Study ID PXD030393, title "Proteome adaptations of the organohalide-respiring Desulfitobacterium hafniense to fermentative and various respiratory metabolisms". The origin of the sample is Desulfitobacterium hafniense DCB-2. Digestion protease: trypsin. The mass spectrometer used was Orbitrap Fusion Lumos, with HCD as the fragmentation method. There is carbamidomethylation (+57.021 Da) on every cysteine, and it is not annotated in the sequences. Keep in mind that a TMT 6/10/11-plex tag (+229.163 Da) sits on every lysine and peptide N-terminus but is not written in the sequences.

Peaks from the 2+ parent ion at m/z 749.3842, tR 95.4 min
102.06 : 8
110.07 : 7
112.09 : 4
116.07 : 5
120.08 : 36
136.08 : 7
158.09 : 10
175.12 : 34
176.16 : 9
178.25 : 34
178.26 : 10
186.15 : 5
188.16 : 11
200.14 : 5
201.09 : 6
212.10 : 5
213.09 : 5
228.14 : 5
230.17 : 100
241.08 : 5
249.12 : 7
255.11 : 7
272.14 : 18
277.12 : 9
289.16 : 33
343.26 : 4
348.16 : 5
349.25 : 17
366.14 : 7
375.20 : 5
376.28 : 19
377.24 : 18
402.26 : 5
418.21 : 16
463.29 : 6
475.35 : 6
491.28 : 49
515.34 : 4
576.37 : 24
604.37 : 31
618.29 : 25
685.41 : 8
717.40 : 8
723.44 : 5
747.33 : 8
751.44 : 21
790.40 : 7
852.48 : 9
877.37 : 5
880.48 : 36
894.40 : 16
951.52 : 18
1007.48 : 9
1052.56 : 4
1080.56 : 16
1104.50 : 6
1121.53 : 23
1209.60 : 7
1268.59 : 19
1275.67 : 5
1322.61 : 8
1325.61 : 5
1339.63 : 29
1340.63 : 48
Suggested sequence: FNIFEAEENR
ID confidence: confident
Mods: only the fixed ones
Monoisotopic mass: 1496.7462 Da
Mass error: +5.1 ppm
Bonds covered: 9 of 9
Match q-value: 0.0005
Source protein: Dinitrogenase iron-molybdenum cofactor biosynthesis protein (Dhaf_1986, B8FRB1)
Protein positions: 23-32
Species: Desulfitobacterium hafniense
Specificity: one end was not made by the enzyme
Interpreted peaks: 102.06 (E immonium) | 112.09 (R-NH3 immonium) | 120.08 (F immonium) | 158.09 (y1-NH3) | 175.12 (y1) | 200.14 (int. NI-CO) | 201.09 (int. EA) | 228.14 (int. NI) | 230.17 (intact tag) | 249.12 (int. FE-CO) | 272.14 (y2-NH3) | 277.12 (int. FE) | 289.16 (y2) | 348.16 (int. FEA) | 349.25 (a1) | 375.20 (int. NIF) | 377.24 (b1) | 418.21 (y3) | 463.29 (a2) | 491.28 (b2) | 576.37 (a3) | 604.37 (b3) | 618.29 (y5) | 723.44 (a4) | 747.33 (y6) | 751.44 (b4) | 852.48 (a5) | 877.37 (y7-NH3) | 880.48 (b5) | 894.40 (y7) | 951.52 (b6) | 1007.48 (y8) | 1052.56 (a7) | 1080.56 (b7) | 1104.50 (y9-NH3) | 1121.53 (y9) | 1209.60 (b8)